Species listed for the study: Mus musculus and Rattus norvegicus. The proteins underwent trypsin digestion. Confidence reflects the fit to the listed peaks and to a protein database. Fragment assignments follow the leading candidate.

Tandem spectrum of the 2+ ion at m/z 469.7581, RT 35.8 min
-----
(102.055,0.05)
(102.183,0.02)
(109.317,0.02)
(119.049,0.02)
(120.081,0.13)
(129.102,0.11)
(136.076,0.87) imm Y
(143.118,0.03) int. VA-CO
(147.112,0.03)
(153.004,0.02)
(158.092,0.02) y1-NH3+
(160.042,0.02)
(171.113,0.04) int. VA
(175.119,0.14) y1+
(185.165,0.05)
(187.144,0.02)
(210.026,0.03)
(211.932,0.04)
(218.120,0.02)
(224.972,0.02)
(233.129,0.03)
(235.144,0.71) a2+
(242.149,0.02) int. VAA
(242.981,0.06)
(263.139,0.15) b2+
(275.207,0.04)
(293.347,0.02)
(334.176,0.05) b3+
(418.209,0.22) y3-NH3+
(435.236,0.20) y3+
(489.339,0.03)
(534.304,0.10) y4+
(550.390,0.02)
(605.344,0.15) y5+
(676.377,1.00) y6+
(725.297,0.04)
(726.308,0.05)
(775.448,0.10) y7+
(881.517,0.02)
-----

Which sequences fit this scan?
YVAAVPYR (confidence 99%)

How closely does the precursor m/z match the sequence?
Error in ppm: -0.5 (calculated m/z 469.7584).